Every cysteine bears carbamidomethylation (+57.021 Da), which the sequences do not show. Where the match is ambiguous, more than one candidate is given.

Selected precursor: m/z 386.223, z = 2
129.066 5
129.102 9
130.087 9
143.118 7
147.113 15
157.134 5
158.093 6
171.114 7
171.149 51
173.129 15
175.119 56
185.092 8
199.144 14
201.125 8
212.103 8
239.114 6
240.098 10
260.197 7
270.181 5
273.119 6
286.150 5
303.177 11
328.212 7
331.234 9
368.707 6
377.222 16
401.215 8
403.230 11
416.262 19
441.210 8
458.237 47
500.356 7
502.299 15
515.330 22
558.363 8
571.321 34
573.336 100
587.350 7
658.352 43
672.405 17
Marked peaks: y(1) (175.119), y(4) (458.237), y(6) (658.352), y(5) (571.321), a(2) (173.129), y(3) (401.215), b(2) (201.125), y(4)-NH3 (441.210), y(1)-NH3 (158.093), y(2)-H2O (286.150)
Rank 1: LSIGPER [almost certain]
Modified residues: none
Formula: C33H58N10O11
Monoisotopic mass: 770.4287 Da
Intensity explained: 35%
Backbone bonds with an ion: 5 of 6
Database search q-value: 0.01
Order not shown by the fragments: P5-E6
Probably co-isolated: VVAVLDR [z=2] - b(2) (199.144), b(3) (270.181), y(3) (403.230), y(4) (502.299), y(5) (573.336), y(6) (672.405)

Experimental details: The sample originates from Moorella thermoacetica ATCC 39073. For digestion, trypsin was used. Which instrument and fragmentation? Orbitrap Fusion Lumos and HCD.